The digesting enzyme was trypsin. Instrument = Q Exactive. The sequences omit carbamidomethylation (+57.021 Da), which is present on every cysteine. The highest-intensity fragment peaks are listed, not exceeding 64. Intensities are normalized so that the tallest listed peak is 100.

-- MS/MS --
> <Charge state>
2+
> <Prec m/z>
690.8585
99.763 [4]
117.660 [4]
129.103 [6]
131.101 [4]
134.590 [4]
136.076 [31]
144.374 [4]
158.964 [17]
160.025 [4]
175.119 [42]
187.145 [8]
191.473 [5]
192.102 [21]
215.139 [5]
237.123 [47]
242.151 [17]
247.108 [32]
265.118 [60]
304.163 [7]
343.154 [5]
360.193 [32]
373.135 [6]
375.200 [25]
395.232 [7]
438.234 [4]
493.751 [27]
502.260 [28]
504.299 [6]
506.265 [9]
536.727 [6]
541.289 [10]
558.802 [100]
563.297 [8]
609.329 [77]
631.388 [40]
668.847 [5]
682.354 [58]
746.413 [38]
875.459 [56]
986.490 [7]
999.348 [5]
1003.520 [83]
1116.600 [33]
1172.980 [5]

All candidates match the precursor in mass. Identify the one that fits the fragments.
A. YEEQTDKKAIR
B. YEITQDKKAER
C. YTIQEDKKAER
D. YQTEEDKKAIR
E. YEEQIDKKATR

Answer: C, YTIQEDKKAER.

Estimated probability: 0.99
Peak assignments: 175.119 y1 +R; 304.163 y2 +E; 375.200 y3 +A; 631.388 y5 +KK; 746.413 y6 +D; 875.459 y7 +E; 438.234 y7(2+); 1003.520 y8 +Q; 502.260 y8(2+); 1116.600 y9 +I; 558.802 y9(2+); 609.329 y10(2+) +T; 265.118 b2 +YT; 506.265 b4 +IQ; 986.490 y8-17; 493.751 y8-17(2+); 247.108 b2-18; 360.193 b3-18; 237.123 a2; 682.354 prec-17(2+); 187.145 int. TI-28; 215.139 int. TI; 242.151 int. IQ; 373.135 int. QED; 136.076 imm(Y)